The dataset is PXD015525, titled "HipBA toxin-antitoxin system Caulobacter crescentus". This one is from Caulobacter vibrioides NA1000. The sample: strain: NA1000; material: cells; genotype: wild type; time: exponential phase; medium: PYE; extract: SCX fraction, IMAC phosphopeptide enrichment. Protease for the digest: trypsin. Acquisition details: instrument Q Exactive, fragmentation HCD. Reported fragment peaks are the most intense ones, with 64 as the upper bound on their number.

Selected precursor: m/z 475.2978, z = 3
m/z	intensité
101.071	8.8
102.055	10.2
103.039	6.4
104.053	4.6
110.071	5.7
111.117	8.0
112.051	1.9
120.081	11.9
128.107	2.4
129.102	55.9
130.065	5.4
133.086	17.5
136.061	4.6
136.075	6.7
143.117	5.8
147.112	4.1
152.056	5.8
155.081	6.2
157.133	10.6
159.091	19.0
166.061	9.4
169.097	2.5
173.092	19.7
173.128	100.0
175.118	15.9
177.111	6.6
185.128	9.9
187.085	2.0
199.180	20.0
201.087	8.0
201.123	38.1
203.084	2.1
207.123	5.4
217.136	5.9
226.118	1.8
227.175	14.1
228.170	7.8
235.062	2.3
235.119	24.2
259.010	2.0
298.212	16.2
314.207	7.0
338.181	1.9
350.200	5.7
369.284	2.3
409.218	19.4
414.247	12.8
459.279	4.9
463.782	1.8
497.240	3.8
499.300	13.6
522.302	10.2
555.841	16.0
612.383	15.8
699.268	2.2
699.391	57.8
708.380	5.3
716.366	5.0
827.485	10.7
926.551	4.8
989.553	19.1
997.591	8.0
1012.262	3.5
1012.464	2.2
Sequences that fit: {"TVLLAVKPQIWR": "99%"}
Molecular formula: C68H114N18O15 | Error: +0.3 ppm | Explained intensity: 56% | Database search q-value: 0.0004 | Measured neutral mass: 1422.872 Da
Assigned peaks:
173.13  a2
699.39  y5
201.12  b2
199.18  int. LL-CO
159.09  imm W
298.21  int. LLA
555.84  y9++
175.12  y1
612.38  y10++
227.18  int. LL
499.30  y8++
414.25  y6++
827.49  y6
157.13  int. LA-CO
185.13  int. LA
101.07  imm Q
997.59  y8
228.17  int. VK
314.21  b3
350.20  y5++
926.55  y7
463.78  y7++
226.12  int. PQ